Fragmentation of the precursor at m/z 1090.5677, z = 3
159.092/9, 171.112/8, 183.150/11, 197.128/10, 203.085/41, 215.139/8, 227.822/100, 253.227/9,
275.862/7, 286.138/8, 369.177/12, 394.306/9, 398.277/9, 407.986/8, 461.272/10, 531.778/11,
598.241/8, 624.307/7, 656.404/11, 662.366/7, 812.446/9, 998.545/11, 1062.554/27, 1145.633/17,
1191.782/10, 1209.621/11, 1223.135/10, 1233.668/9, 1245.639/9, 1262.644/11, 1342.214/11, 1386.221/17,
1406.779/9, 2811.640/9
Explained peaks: y10 1062.554, y10²⁺ 531.778, y11 +F 1209.621, y24²⁺ 1342.214, b2 +GL 171.112, b3 +D 286.138, y10-CH4SO 998.545, b4-H2O 369.177, b13-NH3²⁺ 662.366
Proposed peptide: GLDTISVTGNILRDYLTDLFPIM(ox)ELGTSAK
Posterior probability: 0.60
Alternative assignments: anything else, probability 0.40
Neutral mass: 3268.681 Da

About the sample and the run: The protease here was trypsin. Instrument | Orbitrap Exploris 240.